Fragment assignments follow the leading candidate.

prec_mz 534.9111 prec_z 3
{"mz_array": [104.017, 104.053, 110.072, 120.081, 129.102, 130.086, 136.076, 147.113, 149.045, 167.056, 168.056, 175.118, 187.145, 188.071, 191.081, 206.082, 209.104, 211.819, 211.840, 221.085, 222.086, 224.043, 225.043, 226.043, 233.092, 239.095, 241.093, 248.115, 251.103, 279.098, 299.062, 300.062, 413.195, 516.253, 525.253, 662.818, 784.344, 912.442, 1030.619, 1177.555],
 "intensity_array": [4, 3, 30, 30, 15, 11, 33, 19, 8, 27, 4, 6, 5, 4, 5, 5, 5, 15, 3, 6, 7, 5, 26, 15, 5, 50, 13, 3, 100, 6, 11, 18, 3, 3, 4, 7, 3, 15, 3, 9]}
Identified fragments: 110.072 immonium H; 120.081 immonium F; 129.102 y1-H2O; 130.086 y1-NH3; 136.076 immonium Y; 147.113 y1; 209.104 AH internal; 251.103 a2; 279.098 b2; 413.195 FGAH internal; 516.253 y8-H2O++; 525.253 y8++; 662.818 y11++; 912.442 y7; 1177.555 y10
Peptide call: DYFGAHTYERTDK (0.90)
Molecular formula: C71H99N19O24 | Theoretical neutral mass: 1601.7110 Da | Error: +0.3 ppm | Share of listed intensity explained: 53% | Cleavages seen: 5 of 12 | Protein's organism: Bacillus subtilis | Residues whose order the peaks leave open: D1-Y2, G4-A5, T7-D12

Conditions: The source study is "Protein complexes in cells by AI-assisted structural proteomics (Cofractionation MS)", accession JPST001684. Sample species: Bacillus subtilis subsp. subtilis str. 168. Recorded for this sample: strain: 168. Proteins were cut into peptides with trypsin. Instrument used: Q Exactive.